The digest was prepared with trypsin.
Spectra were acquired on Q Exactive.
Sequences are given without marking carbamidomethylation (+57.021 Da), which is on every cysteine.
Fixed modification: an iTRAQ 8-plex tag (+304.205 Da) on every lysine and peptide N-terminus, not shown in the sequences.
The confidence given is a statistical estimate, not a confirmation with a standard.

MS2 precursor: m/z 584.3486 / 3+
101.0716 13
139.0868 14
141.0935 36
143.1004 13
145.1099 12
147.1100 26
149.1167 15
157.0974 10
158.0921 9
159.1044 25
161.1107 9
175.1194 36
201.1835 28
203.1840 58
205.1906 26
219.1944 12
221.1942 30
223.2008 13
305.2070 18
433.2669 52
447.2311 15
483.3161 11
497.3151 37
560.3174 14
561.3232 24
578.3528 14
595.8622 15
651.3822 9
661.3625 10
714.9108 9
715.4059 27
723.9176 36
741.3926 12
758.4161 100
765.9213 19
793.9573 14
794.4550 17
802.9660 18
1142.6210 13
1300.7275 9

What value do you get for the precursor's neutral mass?
Take the m/z, subtract 1.00728, multiply what remains by 3, and you get 1750.024 Da.

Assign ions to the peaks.
175.1194  y1 +R
447.2311  y4 +SGQ
560.3174  y5 +L
661.3625  y6 +T
758.4161  y7 +P
595.8622  y8++ +K
433.2669  b1 +Q
561.3232  b2 +Q
497.3151  b3++ +K
158.0921  y1-NH3
741.3926  y7-NH3
651.3822  y9-NH3++
578.3528  precursor-H2O+++
101.0716  immonium Q

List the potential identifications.
QQKPTLSGQR
Match probability: 0.99

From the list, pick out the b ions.
b1, b2 and b3.

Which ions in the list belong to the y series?
y1, y4, y5, y6, y7 and y8.